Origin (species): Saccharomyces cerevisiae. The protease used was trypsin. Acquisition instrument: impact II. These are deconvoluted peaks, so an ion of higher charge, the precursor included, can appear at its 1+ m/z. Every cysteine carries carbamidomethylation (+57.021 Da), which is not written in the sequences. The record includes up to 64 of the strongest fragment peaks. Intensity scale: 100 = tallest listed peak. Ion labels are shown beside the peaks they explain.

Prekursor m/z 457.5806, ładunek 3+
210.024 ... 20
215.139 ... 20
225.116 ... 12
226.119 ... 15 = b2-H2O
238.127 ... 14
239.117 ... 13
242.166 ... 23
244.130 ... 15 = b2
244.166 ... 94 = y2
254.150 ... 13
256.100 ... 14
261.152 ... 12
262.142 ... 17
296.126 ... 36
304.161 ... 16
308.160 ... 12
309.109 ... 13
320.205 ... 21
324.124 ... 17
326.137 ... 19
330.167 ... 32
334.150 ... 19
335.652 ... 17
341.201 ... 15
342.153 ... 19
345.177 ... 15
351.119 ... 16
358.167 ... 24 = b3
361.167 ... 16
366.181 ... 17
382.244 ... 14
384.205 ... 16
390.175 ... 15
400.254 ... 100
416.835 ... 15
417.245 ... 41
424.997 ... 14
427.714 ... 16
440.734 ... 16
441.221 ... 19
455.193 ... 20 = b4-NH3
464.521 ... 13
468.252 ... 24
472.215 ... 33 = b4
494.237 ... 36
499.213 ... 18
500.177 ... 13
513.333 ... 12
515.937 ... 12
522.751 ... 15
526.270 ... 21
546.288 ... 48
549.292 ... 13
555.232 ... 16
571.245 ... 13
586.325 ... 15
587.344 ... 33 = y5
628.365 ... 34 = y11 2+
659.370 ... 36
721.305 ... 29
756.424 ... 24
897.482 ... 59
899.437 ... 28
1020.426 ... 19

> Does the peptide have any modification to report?
No modifications to list.

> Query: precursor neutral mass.
It is 1369.720 Da, since (m/z − 1.00728) × 3 gives that value.

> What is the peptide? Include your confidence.
DKNNVNVETIPK - very strong, 98%

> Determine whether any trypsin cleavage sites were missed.
The number of missed sites is 1: after K2.

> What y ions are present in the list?
y2, y5 and y11.

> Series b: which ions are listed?
b2, b3 and b4.

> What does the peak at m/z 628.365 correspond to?
The peak at m/z 628.365 comes from y11 2+, that is, the last 11 residues (KNNVNVETIPK), charge 2+.